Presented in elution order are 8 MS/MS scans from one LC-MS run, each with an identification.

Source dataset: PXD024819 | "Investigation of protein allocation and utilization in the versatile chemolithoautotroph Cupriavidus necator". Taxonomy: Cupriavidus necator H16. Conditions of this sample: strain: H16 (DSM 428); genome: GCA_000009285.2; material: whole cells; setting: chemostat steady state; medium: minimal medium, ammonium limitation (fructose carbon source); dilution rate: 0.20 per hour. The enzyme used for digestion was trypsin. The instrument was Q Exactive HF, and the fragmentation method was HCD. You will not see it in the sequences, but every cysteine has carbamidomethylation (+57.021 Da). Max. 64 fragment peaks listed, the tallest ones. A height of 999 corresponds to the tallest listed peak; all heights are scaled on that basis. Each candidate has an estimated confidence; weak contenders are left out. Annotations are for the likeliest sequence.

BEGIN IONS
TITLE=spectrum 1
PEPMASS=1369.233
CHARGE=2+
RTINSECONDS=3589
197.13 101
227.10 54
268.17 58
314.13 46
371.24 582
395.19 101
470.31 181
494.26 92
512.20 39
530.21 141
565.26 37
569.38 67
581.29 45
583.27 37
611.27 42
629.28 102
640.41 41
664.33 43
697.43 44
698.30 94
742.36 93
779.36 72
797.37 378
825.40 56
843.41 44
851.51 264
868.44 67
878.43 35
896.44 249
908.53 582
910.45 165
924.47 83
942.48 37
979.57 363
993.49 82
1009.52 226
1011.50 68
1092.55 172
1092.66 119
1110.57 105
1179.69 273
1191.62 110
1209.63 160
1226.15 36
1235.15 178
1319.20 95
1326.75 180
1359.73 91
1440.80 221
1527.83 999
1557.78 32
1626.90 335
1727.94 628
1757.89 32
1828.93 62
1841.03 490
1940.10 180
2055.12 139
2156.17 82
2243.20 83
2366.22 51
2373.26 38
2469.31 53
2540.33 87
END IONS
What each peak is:
m/z 371.24: y3
m/z 470.31: y4
m/z 569.38: y5
m/z 640.41: y6
m/z 697.43: y7
m/z 851.51: y9
m/z 908.53: y10
m/z 979.57: y11
m/z 1092.66: y12
m/z 1179.69: y13
m/z 1326.75: y14
m/z 1440.80: y15
m/z 1527.83: y16
m/z 1626.90: y17
m/z 1727.94: y18
m/z 1841.03: y19
m/z 1940.10: y20
m/z 2055.12: y21
m/z 2156.17: y22
m/z 2243.20: y23
m/z 2469.31: y25
m/z 1235.15: y25²⁺
m/z 2540.33: y26
m/z 1319.20: y27²⁺
m/z 197.13: b2
m/z 268.17: b3
m/z 494.26: b5
m/z 581.29: b6
m/z 797.37: b8
m/z 896.44: b9
m/z 1009.52: b10
m/z 1110.57: b11
m/z 1209.63: b12
m/z 1557.78: b15
m/z 1757.89: b17
m/z 1828.93: b18
m/z 2366.22: b25
m/z 1226.15: y25-H2O²⁺
m/z 664.33: b7-H2O
m/z 779.36: b8-H2O
m/z 878.43: b9-H2O
m/z 1092.55: b11-H2O
m/z 1191.62: b12-H2O
m/z 868.44: a9
m/z 1359.73: p-H2O²⁺
m/z 227.10: int(PE)
m/z 314.13: int(PES)
m/z 395.19: int(PAPE)
m/z 530.21: int(PESTD)
m/z 583.27: int(PAPEST)
m/z 629.28: int(PESTDV)
Putative IDs:
1. VPAPESTDVLTVSNFSLAGPGGAVVPVR isolated at M+1 0.99
Modifications: none
Bond coverage: 23 of 27
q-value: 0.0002
Measured neutral mass: 2736.451 Da (M+1 peak)
Residues the ladder does not order: P4-E5, P20-G21, P26-R28

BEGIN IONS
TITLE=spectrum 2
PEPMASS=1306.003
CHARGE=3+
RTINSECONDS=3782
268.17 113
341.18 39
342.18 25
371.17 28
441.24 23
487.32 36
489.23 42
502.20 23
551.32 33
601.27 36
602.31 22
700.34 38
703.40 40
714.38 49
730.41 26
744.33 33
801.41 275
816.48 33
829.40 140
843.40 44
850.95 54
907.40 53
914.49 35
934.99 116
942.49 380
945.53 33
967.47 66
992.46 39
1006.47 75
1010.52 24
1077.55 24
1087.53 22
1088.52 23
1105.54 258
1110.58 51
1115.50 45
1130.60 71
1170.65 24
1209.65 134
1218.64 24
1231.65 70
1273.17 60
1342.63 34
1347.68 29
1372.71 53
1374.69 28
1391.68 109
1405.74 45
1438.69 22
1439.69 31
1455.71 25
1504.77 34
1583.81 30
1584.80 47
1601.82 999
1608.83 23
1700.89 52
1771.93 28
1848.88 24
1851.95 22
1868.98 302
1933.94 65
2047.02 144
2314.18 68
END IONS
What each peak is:
m/z 487.32: y4
m/z 703.40: y6
m/z 816.48: y7
m/z 945.53: y8
m/z 1130.60: y10
m/z 1231.65: y11
m/z 1391.68: y12
m/z 1504.77: y13
m/z 1601.82: y14
m/z 801.41: y14²⁺
m/z 1700.89: y15
m/z 850.95: y15²⁺
m/z 1771.93: y16
m/z 1868.98: y17
m/z 934.99: y17²⁺
m/z 1405.74: y25²⁺
m/z 441.24: b5
m/z 601.27: b6
m/z 700.34: b7
m/z 1105.54: b10
m/z 1933.94: b17
m/z 967.47: b17²⁺
m/z 2047.02: b18
m/z 2314.18: b21
m/z 1583.81: y14-H2O
m/z 1584.80: y14-NH3
m/z 1851.95: y17-NH3
m/z 1087.53: b10-H2O
m/z 1088.52: b10-NH3
m/z 268.17: int(PAV)
m/z 341.18: int(PDK)
m/z 342.18: int(VGGQ)
m/z 371.17: int(PIC)
m/z 489.23: int(LYPD)
m/z 551.32: int(PDKPI)
m/z 714.38: int(PDKPIY)
Putative IDs:
1. VVGGQCVELYPDKPIYDIPAVPICTGQELTDNLLK isolated at M+1 0.99
Modifications: only the fixed ones
Bond coverage: 17 of 34
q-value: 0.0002
Protein: Ferredoxin--NADP reductase 2 (H16_A2592, Q0K8J6)
Taxon: Cupriavidus necator
Measured neutral mass: 3914.987 Da (M+1 peak)
Residues the ladder does not order: V1-Q5, E8-Y10, P11-D17, G26-Q27, T30-D31, N32-K35

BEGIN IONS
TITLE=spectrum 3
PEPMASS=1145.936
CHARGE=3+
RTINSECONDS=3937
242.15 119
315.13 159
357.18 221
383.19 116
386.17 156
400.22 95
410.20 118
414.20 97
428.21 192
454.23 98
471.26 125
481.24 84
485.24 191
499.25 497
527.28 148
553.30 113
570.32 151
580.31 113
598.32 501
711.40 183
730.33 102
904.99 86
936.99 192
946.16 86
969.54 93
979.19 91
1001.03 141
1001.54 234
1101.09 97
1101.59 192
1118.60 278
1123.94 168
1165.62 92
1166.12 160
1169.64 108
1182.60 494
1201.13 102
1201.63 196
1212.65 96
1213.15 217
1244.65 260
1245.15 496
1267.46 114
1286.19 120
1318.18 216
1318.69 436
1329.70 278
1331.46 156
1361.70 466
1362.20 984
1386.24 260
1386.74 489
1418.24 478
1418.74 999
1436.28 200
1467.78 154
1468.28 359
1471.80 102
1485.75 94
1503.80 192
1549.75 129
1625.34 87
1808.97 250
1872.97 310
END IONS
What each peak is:
m/z 730.33: y5
m/z 1182.60: y9
m/z 1549.75: y12
m/z 1872.97: y15
m/z 936.99: y15²⁺
m/z 1001.03: y16²⁺
m/z 1101.09: y18²⁺
m/z 1165.62: y19²⁺
m/z 1201.13: y20²⁺
m/z 1244.65: y21²⁺
m/z 1318.18: y22²⁺
m/z 1361.70: y23²⁺
m/z 1418.24: y24²⁺
m/z 1467.78: y25²⁺
m/z 242.15: b3
m/z 357.18: b4
m/z 428.21: b5
m/z 499.25: b6
m/z 598.32: b7
m/z 711.40: b8
m/z 1118.60: y9-CH4SO
m/z 1485.75: y12-CH4SO
m/z 1808.97: y15-CH4SO
m/z 904.99: y15-CH4SO²⁺
m/z 1212.65: y21-CH4SO²⁺
m/z 1286.19: y22-CH4SO²⁺
m/z 1329.70: y23-CH4SO²⁺
m/z 1386.24: y24-CH4SO²⁺
m/z 410.20: b5-H2O
m/z 481.24: b6-H2O
m/z 580.31: b7-H2O
m/z 1166.12: b23-NH3²⁺
m/z 400.22: a5
m/z 471.26: a6
m/z 570.32: a7
m/z 315.13: int(GDAA)
m/z 1001.54: y16²⁺ isotope
m/z 1101.59: y18²⁺ isotope
m/z 1201.63: y20²⁺ isotope
m/z 1213.15: y21-CH4SO²⁺ isotope
m/z 1245.15: y21²⁺ isotope
m/z 1318.69: y22²⁺ isotope
m/z 1362.20: y23²⁺ isotope
m/z 1386.74: y24-CH4SO²⁺ isotope
m/z 1418.74: y24²⁺ isotope
m/z 1468.28: y25²⁺ isotope
Putative IDs:
1. ALGDAAVLSFSAESIKPLITEHPELIFNFM(+15.99)R isolated at M+3 0.99
Modifications: oxidation on M30
Bond coverage: 16 of 30
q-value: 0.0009
Protein: Cyclic nucleotide-binding domain-containing protein (hoxI, Q79IN9)
Taxon: Cupriavidus necator
Measured neutral mass: 3434.786 Da (M+3 peak)
Residues the ladder does not order: A1-G3, S14-I15, P17-I19, T20-H22, P23-I26, F27-R31

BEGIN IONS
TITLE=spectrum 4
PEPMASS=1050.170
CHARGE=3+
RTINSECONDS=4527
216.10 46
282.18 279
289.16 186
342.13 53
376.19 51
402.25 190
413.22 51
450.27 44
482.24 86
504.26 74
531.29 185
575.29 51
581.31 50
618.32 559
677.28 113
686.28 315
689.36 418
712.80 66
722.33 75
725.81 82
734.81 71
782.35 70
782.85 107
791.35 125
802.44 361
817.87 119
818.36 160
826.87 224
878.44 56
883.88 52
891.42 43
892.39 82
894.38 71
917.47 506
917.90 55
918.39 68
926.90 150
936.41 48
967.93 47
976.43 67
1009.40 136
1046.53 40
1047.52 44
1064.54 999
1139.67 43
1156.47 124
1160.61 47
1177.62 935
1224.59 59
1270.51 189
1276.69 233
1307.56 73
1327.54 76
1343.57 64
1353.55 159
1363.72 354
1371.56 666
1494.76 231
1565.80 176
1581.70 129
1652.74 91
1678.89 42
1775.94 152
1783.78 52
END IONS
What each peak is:
m/z 289.16: y2
m/z 402.25: y3
m/z 531.29: y4
m/z 618.32: y5
m/z 689.36: y6
m/z 802.44: y7
m/z 917.47: y8
m/z 1064.54: y9
m/z 1177.62: y10
m/z 1276.69: y11
m/z 1363.72: y12
m/z 1494.76: y13
m/z 1565.80: y14
m/z 1678.89: y15
m/z 1775.94: y16
m/z 504.26: b4
m/z 575.29: b5
m/z 722.33: b6
m/z 894.38: b8
m/z 1009.40: b9
m/z 1156.47: b10
m/z 1270.51: b11
m/z 1371.56: b12
m/z 686.28: b12²⁺
m/z 734.81: b13²⁺
m/z 1581.70: b14
m/z 791.35: b14²⁺
m/z 1652.74: b15
m/z 826.87: b15²⁺
m/z 1783.78: b16
m/z 892.39: b16²⁺
m/z 1046.53: y9-H2O
m/z 1307.56: b12-CH4SO
m/z 1353.55: b12-H2O
m/z 677.28: b12-H2O²⁺
m/z 725.81: b13-H2O²⁺
m/z 782.35: b14-H2O²⁺
m/z 782.85: b14-NH3²⁺
m/z 817.87: b15-H2O²⁺
m/z 818.36: b15-NH3²⁺
m/z 883.88: b16-NH3²⁺
m/z 926.90: b17-H2O²⁺
m/z 976.43: b18-H2O²⁺
m/z 1343.57: a12
m/z 216.10: int(NT)
m/z 282.18: int(PIA)
m/z 376.19: int(LFD)
m/z 413.22: int(PIAM)
Putative IDs:
1. RFAEAM(+15.99)GDDFNTPIAMSVLFDLASEINR isolated at M+2 0.99
Modifications: oxidation on M6
Bond coverage: 22 of 27
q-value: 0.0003
Protein: Cysteine--tRNA ligase (cysS, Q0KCA9)
Taxon: Cupriavidus necator
Measured neutral mass: 3147.488 Da (M+2 peak)
Residues the ladder does not order: R1-E4, G7-D8, N27-R28

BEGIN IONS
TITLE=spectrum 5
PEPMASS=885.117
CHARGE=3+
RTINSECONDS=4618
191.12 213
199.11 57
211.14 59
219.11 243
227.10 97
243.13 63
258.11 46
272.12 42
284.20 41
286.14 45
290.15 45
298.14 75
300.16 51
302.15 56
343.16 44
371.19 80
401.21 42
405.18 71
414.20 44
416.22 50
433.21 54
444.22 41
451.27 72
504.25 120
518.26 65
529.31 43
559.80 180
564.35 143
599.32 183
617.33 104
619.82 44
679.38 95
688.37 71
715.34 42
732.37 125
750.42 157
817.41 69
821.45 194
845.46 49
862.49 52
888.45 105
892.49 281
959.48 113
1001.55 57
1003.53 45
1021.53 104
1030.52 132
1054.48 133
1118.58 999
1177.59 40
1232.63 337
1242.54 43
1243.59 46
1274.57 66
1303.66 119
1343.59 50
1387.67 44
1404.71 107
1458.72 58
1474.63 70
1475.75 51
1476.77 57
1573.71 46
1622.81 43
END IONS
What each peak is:
m/z 451.27: y3
m/z 564.35: y4
m/z 679.38: y5
m/z 750.42: y6
m/z 821.45: y7
m/z 892.49: y8
m/z 1021.53: y9
m/z 1118.58: y10
m/z 559.80: y10²⁺
m/z 1232.63: y11
m/z 1303.66: y12
m/z 1404.71: y13
m/z 1475.75: y14
m/z 1622.81: y15
m/z 219.11: b2
m/z 433.21: b4
m/z 504.25: b5
m/z 617.33: b6
m/z 688.37: b7
m/z 817.41: b8
m/z 888.45: b9
m/z 959.48: b10
m/z 1030.52: b11
m/z 1177.59: b12
m/z 1003.53: y9-H2O
m/z 1458.72: y14-NH3
m/z 599.32: b6-H2O
m/z 191.12: a2
m/z 199.11: int(PE-CO)
m/z 227.10: int(PE)
m/z 258.11: int(AAD)
m/z 272.12: int(AEA)
m/z 286.14: int(VDA)
m/z 290.15: int(AAF)
m/z 298.14: int(PEA)
m/z 300.16: int(DAL)
m/z 343.16: int(AEAA)
m/z 371.19: int(DALA)
Putative IDs:
1. AFVDALAEAAAFATANPEAAADIYLR isolated at M+1 0.99
Modifications: none
Bond coverage: 21 of 25
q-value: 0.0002
Protein: ABC transporter substrate-binding protein (H16_B2219, Q0JZ23)
Taxon: Cupriavidus necator
Measured neutral mass: 2652.329 Da (M+1 peak)
Residues the ladder does not order: A1-F2, V3-D4, Y24-R26

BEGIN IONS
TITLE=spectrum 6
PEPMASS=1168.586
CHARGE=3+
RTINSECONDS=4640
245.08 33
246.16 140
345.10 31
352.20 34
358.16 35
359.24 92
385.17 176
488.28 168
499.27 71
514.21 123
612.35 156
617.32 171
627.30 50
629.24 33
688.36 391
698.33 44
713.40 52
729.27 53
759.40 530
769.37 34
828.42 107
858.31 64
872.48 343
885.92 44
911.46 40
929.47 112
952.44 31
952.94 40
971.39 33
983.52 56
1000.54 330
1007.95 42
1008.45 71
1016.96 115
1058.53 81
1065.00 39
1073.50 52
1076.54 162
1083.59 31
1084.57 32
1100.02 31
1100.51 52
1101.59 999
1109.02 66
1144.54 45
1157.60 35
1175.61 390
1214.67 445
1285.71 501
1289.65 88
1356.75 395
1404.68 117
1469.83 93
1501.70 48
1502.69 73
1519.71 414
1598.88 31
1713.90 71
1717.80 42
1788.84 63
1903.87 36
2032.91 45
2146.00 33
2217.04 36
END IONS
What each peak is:
m/z 246.16: y2
m/z 359.24: y3
m/z 488.28: y4
m/z 617.32: y5
m/z 688.36: y6
m/z 759.40: y7
m/z 872.48: y8
m/z 1000.54: y9
m/z 1101.59: y10
m/z 1214.67: y11
m/z 1285.71: y12
m/z 1356.75: y13
m/z 1469.83: y14
m/z 1598.88: y15
m/z 1713.90: y16
m/z 352.20: b3
m/z 499.27: b4
m/z 612.35: b5
m/z 713.40: b6
m/z 828.42: b7
m/z 929.47: b8
m/z 1076.54: b9
m/z 1175.61: b10
m/z 1289.65: b11
m/z 1404.68: b12
m/z 1519.71: b13
m/z 1717.80: b15
m/z 1788.84: b16
m/z 1903.87: b17
m/z 952.44: b17²⁺
m/z 2032.91: b18
m/z 1016.96: b18²⁺
m/z 2146.00: b19
m/z 1073.50: b19²⁺
m/z 2217.04: b20
m/z 1109.02: b20²⁺
m/z 1144.54: b21²⁺
m/z 983.52: y9-NH3
m/z 1083.59: y10-H2O
m/z 1084.57: y10-NH3
m/z 911.46: b8-H2O
m/z 1058.53: b9-H2O
m/z 1157.60: b10-H2O
m/z 1501.70: b13-H2O
m/z 885.92: b16-H2O²⁺
m/z 1007.95: b18-H2O²⁺
m/z 1008.45: b18-NH3²⁺
m/z 1065.00: b19-NH3²⁺
m/z 1100.02: b20-H2O²⁺
m/z 1100.51: b20-NH3²⁺
m/z 245.08: int(DE)
m/z 345.10: int(NDD)
m/z 358.16: int(DEL)
m/z 385.17: int(DPTA)
m/z 514.21: int(PTADE)
m/z 627.30: int(PTADEL)
m/z 952.94: b17²⁺ isotope
m/z 1502.69: b13-H2O isotope
Putative IDs:
1. HTLFITDTFVNDDPTADELAAITQLAAEEIAR isolated at M+2 0.99
Modifications: none
Bond coverage: 27 of 31
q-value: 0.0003
Protein: Malic enzyme (NADP) (maeB, Q0KCX7)
Taxon: Cupriavidus necator
Measured neutral mass: 3502.736 Da (M+2 peak)
Residues the ladder does not order: H1-L3, P14-T15, A31-R32

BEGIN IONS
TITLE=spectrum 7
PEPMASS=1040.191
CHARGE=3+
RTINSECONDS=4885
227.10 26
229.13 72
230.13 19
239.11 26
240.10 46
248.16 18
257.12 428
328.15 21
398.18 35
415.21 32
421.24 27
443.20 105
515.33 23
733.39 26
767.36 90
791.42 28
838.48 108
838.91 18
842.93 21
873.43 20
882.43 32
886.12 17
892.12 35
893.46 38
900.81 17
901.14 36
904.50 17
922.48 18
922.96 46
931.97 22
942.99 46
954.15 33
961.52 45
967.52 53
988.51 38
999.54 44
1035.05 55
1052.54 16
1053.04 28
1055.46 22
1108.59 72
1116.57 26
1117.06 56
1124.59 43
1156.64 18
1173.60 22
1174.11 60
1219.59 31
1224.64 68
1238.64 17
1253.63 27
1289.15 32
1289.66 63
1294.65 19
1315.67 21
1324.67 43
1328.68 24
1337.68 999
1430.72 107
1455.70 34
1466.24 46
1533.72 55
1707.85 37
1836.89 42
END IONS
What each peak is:
m/z 515.33: y5
m/z 838.48: y8
m/z 967.52: y9
m/z 842.93: y15²⁺
m/z 893.46: y16²⁺
m/z 942.99: y17²⁺
m/z 999.54: y18²⁺
m/z 1035.05: y19²⁺
m/z 1108.59: y20²⁺
m/z 1174.11: y21²⁺
m/z 1224.64: y22²⁺
m/z 1289.15: y23²⁺
m/z 1337.68: y24²⁺
m/z 1430.72: y25²⁺
m/z 954.15: y25³⁺
m/z 1466.24: y26²⁺
m/z 257.12: b3
m/z 443.20: b4
m/z 1328.68: y24-H2O²⁺
m/z 239.11: b3-H2O
m/z 240.10: b3-NH3
m/z 229.13: a3
m/z 415.21: a4
m/z 227.10: int(PE)
m/z 328.15: int(PET)
m/z 1289.66: y23²⁺ isotope
Putative IDs:
1. NAAWPETMFALVTGFLERDEPPELGVAR isolated at M+2 0.99
Modifications: none
Bond coverage: 15 of 27
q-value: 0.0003
Protein: NADH pyrophosphatase I of the Nudix family of hydrolases (H16_A2761, Q0K831)
Taxon: Cupriavidus necator
Measured neutral mass: 3117.551 Da (M+2 peak)
Residues the ladder does not order: N1-A2, G14-D19, P21-E23, L24-R28

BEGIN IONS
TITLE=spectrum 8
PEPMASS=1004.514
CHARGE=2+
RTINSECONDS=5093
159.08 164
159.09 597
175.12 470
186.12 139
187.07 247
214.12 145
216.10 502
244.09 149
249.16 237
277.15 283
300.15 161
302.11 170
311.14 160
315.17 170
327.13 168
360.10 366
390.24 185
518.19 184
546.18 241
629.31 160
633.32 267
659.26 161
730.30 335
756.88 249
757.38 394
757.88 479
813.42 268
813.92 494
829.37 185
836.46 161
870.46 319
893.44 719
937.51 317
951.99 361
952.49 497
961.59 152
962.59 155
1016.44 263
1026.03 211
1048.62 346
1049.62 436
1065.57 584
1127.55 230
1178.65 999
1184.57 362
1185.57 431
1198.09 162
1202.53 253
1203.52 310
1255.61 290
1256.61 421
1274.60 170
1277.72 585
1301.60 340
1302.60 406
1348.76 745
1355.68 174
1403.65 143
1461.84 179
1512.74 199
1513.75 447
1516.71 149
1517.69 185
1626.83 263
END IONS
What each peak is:
m/z 175.12: y1
m/z 836.46: y7
m/z 937.51: y8
m/z 1065.57: y9
m/z 1178.65: y10
m/z 1277.72: y11
m/z 1348.76: y12
m/z 1461.84: y13
m/z 360.10: b3
m/z 546.18: b4
m/z 659.26: b5
m/z 730.30: b6
m/z 829.37: b7
m/z 518.19: a4
m/z 159.09: imm. W
Putative IDs:
1. DEDWLAVIQTNLTSVFR isolated at M+1 0.99
Modifications: none
Bond coverage: 9 of 16
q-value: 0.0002
Protein: 3-oxoacyl-[acyl-carrier-protein] reductase (fabG, Q0K8M1)
Taxon: Cupriavidus necator
Measured neutral mass: 2007.013 Da (M+1 peak)
Residues the ladder does not order: D1-D3, N11-F16